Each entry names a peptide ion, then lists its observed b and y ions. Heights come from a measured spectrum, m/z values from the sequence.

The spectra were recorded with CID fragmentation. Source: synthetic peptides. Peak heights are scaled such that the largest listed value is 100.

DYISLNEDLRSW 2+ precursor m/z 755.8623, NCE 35
279.098 = 20 "b2"
292.129 = 2 "y2"
392.182 = 28 "b3"
448.230 = 23 "y3"
460.217 = 2 "y7²⁺"
560.275 = 31 "y9²⁺"
561.314 = 100 "y4"
610.301 = 35 "b10²⁺"
616.817 = 12 "y10²⁺"
653.817 = 27 "b11²⁺"
676.341 = 17 "y5"
698.349 = 52 "y11²⁺"
706.341 = 3 "b6"
805.384 = 44 "y6"
835.383 = 6 "b7"
919.427 = 1 "y7"
950.410 = 30 "b8"
1063.494 = 48 "b9"
1119.543 = 17 "y9"
1219.595 = 2 "b10"
1232.627 = 2 "y10"
1306.627 = 19 "b11"

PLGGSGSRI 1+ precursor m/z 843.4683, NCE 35
288.203 = 2 "y2"
325.187 = 3 "b4"
375.235 = 3 "y3"
412.219 = 6 "b5"
432.257 = 5 "y4"
469.241 = 3 "b6"
519.289 = 4 "y5"
556.273 = 5 "b7"
576.310 = 6 "y6"
633.331 = 18 "y7"
712.374 = 100 "b8"
746.416 = 5 "y8"

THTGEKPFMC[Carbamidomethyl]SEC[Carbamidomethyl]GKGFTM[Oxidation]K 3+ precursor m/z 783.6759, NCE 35
239.114 = 8 "b2"
294.148 = 3 "y2"
300.147 = 4 "y5²⁺"
327.664 = 1 "b6²⁺"
340.162 = 8 "b3"
395.196 = 3 "y3"
472.720 = 3 "y8²⁺"
515.245 = 4 "b9²⁺"
526.226 = 6 "b5"
537.241 = 4 "y9²⁺"
542.264 = 6 "y4"
580.757 = 7 "y10²⁺"
595.260 = 3 "b10²⁺"
599.286 = 11 "y5"
638.776 = 7 "b11²⁺"
654.321 = 10 "b6"
660.773 = 8 "y11²⁺"
703.297 = 11 "b12²⁺"
726.293 = 14 "y12²⁺"
727.381 = 29 "y6"
751.373 = 36 "b7"
799.827 = 1 "y13²⁺"
811.823 = 3 "b14²⁺"
848.354 = 18 "y14²⁺"
875.871 = 6 "b15²⁺"
898.442 = 3 "b8"
904.382 = 4 "b16²⁺"
912.401 = 19 "y15²⁺"
944.433 = 6 "y8"
976.922 = 7 "y16²⁺"
977.916 = 4 "b17²⁺"
1005.433 = 47 "y17²⁺"
1028.440 = 7 "b18²⁺"
1029.482 = 4 "b9"
1055.957 = 100 "y18²⁺"
1073.475 = 3 "y9"
1101.957 = 10 "b19²⁺"
1160.507 = 4 "y10"
1189.513 = 3 "b10"
1320.538 = 3 "y11"
1405.588 = 1 "b12"

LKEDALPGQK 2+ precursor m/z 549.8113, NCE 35
242.186 = 21 "b2"
275.171 = 2 "y2"
332.193 = 3 "y3"
371.229 = 12 "b3"
412.729 = 3 "b8²⁺"
429.246 = 51 "y4"
476.759 = 6 "b9²⁺"
486.256 = 14 "b4"
493.269 = 39 "y9²⁺"
542.330 = 12 "y5"
557.293 = 5 "b5"
613.367 = 15 "y6"
670.377 = 37 "b6"
728.394 = 24 "y7"
767.430 = 6 "b7"
824.451 = 1 "b8"
857.436 = 100 "y8"
952.510 = 9 "b9"

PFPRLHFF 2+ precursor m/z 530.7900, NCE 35
166.086 = 11 "y1"
245.128 = 16 "b2"
313.155 = 29 "y2"
374.716 = 17 "b6²⁺"
408.729 = 15 "y6²⁺"
448.250 = 68 "b7²⁺"
450.214 = 3 "y3"
482.264 = 7 "y7²⁺"
498.282 = 8 "b4"
611.366 = 4 "b5"
748.425 = 30 "b6"
816.452 = 100 "y6"
895.494 = 17 "b7"
963.520 = 4 "y7"